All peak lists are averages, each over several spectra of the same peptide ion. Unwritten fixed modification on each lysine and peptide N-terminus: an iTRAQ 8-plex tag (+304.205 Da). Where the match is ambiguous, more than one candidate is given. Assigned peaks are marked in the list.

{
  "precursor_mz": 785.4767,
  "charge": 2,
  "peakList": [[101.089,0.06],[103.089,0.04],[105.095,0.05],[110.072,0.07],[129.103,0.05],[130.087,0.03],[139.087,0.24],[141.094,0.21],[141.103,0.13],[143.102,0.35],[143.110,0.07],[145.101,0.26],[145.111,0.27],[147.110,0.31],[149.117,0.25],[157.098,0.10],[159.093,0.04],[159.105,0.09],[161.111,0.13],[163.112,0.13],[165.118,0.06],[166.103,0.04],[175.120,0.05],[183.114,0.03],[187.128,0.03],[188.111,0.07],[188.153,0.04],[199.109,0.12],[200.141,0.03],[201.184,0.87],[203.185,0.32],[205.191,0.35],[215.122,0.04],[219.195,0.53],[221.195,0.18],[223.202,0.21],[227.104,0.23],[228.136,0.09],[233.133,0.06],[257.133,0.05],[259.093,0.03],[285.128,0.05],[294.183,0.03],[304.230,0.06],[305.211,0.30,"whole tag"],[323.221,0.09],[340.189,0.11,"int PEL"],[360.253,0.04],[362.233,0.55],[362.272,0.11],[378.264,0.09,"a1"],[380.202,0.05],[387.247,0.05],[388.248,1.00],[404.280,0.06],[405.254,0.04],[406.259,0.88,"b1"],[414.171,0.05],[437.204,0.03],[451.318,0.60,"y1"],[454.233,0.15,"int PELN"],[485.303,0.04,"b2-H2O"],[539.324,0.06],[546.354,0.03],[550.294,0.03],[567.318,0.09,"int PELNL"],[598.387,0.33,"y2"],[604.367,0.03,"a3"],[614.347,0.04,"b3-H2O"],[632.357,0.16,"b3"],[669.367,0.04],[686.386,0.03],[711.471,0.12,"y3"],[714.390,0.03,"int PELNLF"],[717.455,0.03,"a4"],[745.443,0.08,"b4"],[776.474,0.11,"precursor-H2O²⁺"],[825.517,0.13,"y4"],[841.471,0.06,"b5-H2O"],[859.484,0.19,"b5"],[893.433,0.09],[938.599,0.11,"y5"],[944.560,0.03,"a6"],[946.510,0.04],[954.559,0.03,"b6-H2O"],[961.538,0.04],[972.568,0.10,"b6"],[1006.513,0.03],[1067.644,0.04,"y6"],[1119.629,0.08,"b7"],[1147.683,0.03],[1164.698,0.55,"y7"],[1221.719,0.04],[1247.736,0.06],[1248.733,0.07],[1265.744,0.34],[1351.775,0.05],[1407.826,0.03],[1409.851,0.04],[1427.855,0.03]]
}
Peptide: TPELNLFK - firm
Chemical formula: C59[13C]14H120N16[15N]2O19
Calculated monoisotopic mass: 1568.9388 Da
Cleavages seen: 7 of 7
Protein: Glucose-6-phosphate 1-dehydrogenase (zwf, P0AC53)
Residues whose order the peaks leave open: none

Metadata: This one is from Escherichia coli. Fragmentation | HCD.